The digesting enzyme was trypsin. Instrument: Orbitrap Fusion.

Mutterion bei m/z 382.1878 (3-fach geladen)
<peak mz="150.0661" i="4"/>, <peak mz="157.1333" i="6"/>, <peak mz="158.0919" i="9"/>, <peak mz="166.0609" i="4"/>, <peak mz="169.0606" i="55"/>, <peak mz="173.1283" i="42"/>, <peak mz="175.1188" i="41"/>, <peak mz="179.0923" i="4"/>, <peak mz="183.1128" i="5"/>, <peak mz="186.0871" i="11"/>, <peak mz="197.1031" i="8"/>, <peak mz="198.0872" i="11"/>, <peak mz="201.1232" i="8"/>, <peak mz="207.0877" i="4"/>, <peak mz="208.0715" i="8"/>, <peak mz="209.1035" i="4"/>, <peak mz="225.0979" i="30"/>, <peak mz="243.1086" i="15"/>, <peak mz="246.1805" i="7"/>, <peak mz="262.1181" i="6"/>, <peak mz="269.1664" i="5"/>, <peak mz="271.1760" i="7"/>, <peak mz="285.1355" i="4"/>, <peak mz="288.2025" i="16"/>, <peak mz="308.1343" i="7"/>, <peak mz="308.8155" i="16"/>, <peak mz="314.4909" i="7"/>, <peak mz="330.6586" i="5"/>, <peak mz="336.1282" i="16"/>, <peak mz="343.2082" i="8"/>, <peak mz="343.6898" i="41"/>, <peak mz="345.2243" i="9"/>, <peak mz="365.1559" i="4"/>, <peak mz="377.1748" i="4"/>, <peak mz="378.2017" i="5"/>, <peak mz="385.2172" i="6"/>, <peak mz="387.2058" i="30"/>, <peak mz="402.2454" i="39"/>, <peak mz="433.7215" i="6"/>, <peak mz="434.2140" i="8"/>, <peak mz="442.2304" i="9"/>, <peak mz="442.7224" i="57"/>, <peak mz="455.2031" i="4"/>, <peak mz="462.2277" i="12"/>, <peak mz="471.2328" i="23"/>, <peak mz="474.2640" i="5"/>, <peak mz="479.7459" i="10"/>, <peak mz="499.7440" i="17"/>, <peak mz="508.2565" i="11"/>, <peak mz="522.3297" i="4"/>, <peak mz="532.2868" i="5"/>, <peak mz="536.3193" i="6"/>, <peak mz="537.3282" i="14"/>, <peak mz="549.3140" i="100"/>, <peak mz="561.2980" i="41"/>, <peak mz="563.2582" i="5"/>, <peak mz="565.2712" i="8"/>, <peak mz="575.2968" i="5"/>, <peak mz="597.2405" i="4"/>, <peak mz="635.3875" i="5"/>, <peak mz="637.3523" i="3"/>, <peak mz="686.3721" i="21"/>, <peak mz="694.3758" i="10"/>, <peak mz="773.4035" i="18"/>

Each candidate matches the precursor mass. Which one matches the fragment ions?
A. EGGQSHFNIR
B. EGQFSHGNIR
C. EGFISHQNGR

A.

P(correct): 99%
Peak labels: 158.0919 (y1-NH3), 169.0606 (b2-H2O), 175.1188 (y1), 186.0871 (internal GQ), 197.1031 (internal SH-CO), 207.0877 (internal SH-H2O), 225.0979 (internal SH), 243.1086 (internal GGQ), 262.1181 (internal FN), 271.1760 (y2-NH3), 285.1355 (internal HF), 288.2025 (y2), 343.6898 (y5++), 378.2017 (y6-H2O++), 385.2172 (y3-NH3), 387.2058 (y6++), 402.2454 (y3), 442.2304 (y7-H2O++), 442.7224 (y7-NH3++), 471.2328 (y8-NH3++), 479.7459 (y8++), 499.7440 (y9-NH3++), 508.2565 (y9++), 532.2868 (y4-NH3), 549.3140 (y4), 686.3721 (y5), 773.4035 (y6)